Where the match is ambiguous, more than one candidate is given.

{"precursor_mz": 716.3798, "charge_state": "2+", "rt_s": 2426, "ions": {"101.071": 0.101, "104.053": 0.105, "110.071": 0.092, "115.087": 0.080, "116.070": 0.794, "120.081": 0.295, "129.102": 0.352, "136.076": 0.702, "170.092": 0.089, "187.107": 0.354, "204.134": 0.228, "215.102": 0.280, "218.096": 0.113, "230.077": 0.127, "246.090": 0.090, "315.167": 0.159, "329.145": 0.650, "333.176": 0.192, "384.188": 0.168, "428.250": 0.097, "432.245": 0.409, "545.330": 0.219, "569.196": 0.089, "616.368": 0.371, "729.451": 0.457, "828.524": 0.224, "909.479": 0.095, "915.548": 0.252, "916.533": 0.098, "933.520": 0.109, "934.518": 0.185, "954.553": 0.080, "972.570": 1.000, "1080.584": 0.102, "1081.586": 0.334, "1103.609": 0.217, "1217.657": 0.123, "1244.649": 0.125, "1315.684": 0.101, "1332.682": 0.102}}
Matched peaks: y10 (972.570), b3 (329.145), y7 (729.451), y4 (432.245), y6 (616.368), a2 (187.107), y1-H2O (129.102), b2 (215.102), y9 (915.548), y2 (204.134), y8 (828.524), y5 (545.330), y11 (1103.609), y3 (333.176), y3-H2O (315.167), int(DN) (230.077), y12 (1217.657), int(NM-CO) (218.096), Imm-M (104.053), y13 (1332.682), int(NM) (246.090), y10-H2O (954.553)
Candidates:
- VDNMGSVIAIVEGK, high
Modified residues: none; Chemical formula: C61H106N16O21S; Calculated monoisotopic mass: 1430.7439 Da; Intensity explained: 63%; Cleavages seen: 12 of 13; Organism: Akkermansia muciniphila; Measured neutral mass: 1430.745 Da; Residues whose order the peaks leave open: G13-K14

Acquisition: The sample was sourced from Akkermansia muciniphila ATCC BAA-835. Conditions of this sample: strain: MucT (ATCC BAA-835); material: cells; medium: basal medium; treatment: vehicle control; time: 21 h. enzyme=trypsin. The mass spectrometer used was Orbitrap Exploris 480, with HCD as the fragmentation method.